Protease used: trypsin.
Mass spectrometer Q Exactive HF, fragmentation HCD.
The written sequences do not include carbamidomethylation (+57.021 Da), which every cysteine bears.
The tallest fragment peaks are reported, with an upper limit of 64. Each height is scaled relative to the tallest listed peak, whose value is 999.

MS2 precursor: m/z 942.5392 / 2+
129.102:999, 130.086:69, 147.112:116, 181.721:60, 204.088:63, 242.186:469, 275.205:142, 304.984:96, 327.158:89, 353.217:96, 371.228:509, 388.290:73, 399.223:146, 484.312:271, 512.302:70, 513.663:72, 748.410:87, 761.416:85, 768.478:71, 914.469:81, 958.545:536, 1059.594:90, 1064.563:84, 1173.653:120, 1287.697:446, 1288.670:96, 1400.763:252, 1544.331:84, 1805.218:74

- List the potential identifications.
  LKEIINNTPLGSSELKK 99%

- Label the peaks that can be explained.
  {"y(1)": 147.112, "y(2)": 275.205, "y(3)": 388.290, "y(7)": 748.410, "y(9)": 958.545, "y(10)": 1059.594, "y(11)": 1173.653, "y(12)": 1287.697, "y(13)": 1400.763, "b(2)": 242.186, "b(3)": 371.228, "b(4)": 484.312, "b(9)^2": 512.302, "y(1)-H2O": 129.102, "y(1)-NH3": 130.086, "b(3)-H2O": 353.217}

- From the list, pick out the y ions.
  y1, y2, y3, y7, y9, y10, y11, y12 and y13.